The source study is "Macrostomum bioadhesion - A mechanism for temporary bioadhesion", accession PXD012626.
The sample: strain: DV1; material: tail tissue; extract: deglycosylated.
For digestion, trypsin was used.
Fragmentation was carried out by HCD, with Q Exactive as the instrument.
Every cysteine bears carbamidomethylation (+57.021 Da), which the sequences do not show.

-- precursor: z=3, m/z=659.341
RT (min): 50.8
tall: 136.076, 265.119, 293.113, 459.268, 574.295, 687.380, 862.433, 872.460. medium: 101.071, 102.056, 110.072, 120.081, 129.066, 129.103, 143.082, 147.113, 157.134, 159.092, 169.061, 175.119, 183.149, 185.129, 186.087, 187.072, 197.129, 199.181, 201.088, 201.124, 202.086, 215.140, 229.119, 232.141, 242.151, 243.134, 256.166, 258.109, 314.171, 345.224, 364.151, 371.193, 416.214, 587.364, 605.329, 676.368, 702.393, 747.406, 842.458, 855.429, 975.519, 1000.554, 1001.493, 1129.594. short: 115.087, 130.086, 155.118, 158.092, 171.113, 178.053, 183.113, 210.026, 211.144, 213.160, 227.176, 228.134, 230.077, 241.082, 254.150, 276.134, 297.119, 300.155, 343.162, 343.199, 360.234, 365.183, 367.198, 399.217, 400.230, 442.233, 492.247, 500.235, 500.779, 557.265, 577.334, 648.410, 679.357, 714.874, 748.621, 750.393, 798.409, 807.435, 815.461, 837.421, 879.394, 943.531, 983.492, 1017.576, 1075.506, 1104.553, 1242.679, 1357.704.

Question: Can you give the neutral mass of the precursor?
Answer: 1975.001 Da, where the mass equals 3 times (m/z − 1.00728).

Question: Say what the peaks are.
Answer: 175.119 y1 +R | 232.141 y2 +G | 345.224 y3 +L | 459.268 y4 +N | 574.295 y5 +D | 687.380 y6 +I | 872.460 y8 +GQ | 1001.493 y9 +E | 492.247 b4 | 605.329 b5 +L | 676.368 b6 +A | 747.406 b7 +A | 862.433 b8 +D | 975.519 b9 +L | 1104.553 b10 +E | 158.092 y1-NH3 | 557.265 y5-NH3 | 798.409 y7-NH3 | 399.217 y7-H2O^2 | 855.429 y8-NH3 | 983.492 y9-H2O | 577.334 a5 | 115.087 internal AA-CO | 143.082 internal AA | 157.134 internal AL-CO | 171.113 internal LG | 185.129 internal AL | 186.087 internal GQ | 187.072 internal AD | 201.088 internal EA | 201.124 internal DL-CO | 215.140 internal LE-CO | 228.134 internal NL | 229.119 internal DL | 230.077 internal DN | 242.151 internal QI | 243.134 internal LE | 256.166 internal ALA | 258.109 internal AAD | 265.119 internal YE-CO | 293.113 internal YE | 300.155 internal ADL | 314.171 internal EAL | 343.162 internal IDN | 364.151 internal YEA | 371.193 internal LAAD | 101.071 immonium Q | 102.056 immonium E | 136.076 immonium Y

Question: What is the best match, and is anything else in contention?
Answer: KYEALAADLEGQIDNLGR
Confidence in the match: 0.99
Other contenders: none in contention

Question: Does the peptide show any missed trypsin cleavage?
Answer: The chain stayed uncut after K1, which makes 1.

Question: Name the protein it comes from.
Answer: Uncharacterized protein (BOX15_Mlig010720g2, A0A267EM05), residues 561 to 578 (shared; other genes: 3).